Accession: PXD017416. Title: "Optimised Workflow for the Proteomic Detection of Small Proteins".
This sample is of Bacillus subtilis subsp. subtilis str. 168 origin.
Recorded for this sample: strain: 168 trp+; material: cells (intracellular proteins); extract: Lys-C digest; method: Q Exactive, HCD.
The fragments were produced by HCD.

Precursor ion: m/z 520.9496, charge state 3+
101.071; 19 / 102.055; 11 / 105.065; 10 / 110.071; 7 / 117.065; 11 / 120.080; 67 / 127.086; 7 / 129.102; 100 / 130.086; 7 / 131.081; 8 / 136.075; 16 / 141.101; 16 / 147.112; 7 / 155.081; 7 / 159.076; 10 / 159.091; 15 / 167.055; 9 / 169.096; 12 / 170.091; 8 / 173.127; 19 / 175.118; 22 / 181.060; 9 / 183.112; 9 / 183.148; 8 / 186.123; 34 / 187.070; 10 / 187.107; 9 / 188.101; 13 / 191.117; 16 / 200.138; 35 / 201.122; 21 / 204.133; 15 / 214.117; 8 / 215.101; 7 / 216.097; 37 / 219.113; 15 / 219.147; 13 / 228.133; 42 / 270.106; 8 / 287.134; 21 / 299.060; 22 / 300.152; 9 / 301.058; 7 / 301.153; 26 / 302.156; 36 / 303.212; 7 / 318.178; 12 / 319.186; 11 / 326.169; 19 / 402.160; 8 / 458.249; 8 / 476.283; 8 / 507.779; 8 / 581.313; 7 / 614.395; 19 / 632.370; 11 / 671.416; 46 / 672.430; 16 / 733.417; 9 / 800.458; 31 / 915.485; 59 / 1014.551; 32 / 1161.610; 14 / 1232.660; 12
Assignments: 175.118 = y1 | 303.212 = y2 | 614.395 = y5 | 671.416 = y6 | 800.458 = y7 | 915.485 = y8 | 458.249 = y8^2 | 1014.551 = y9 | 507.779 = y9^2 | 1161.610 = y10 | 581.313 = y10^2 | 1232.660 = y11 | 201.122 = b2 | 200.138 = y3-NH3^2 | 183.112 = b2-H2O | 173.127 = a2 | 287.134 = int. SQA | 318.178 = int. AFV | 101.071 = Imm-Q | 102.055 = Imm-E | 120.080 = Imm-F
Ranking: {"ISQAFVDEGPTLKR": 0.99}
Modifications: none | Formula: C69H113N19O22 | Explained intensity: 42% | Bond coverage: 10 of 13 | From protein: Large ribosomal subunit protein uL22 (rplV, P42060) | Location: 71-84 | Protein's organism: Bacillus subtilis | Neutral mass: 1559.827 Da | Termini: one end was not made by the enzyme | Residues the ladder does not order: I1-S2, P10-L12